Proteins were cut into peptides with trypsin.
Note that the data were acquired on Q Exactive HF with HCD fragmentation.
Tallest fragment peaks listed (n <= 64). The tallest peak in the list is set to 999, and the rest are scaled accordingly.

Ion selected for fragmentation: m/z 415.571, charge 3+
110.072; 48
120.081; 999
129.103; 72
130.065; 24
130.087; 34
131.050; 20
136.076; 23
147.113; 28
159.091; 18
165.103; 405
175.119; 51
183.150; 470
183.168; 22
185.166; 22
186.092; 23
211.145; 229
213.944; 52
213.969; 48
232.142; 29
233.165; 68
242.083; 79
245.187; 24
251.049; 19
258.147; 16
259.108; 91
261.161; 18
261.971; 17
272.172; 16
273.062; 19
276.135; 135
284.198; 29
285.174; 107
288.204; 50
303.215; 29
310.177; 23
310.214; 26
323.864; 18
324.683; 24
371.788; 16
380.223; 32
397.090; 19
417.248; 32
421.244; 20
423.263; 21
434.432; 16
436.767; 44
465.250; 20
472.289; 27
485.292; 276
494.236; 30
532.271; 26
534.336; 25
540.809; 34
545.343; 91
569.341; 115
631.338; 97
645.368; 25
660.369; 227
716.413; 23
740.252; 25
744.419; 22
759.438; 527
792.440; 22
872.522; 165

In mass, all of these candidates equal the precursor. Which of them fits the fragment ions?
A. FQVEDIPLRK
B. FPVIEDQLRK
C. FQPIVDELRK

The answer is C. Matched b and y ions per candidate: 4 for A, 2 for B and 10 for C.

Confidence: 0.99
Peak identities: 120.081 = Imm-F, 129.103 = y1-H2O, 130.087 = y1-NH3, 147.113 = y1, 183.150 = PI-CO internal, 211.145 = PI internal, 259.108 = b2-NH3, 276.135 = b2, 303.215 = y2, 310.214 = PIV internal, 323.864 = y8+++, 380.223 = y6++, 436.767 = y7++, 485.292 = y8++, 540.809 = y9-NH3++, 545.343 = y4, 660.369 = y5, 759.438 = y6, 872.522 = y7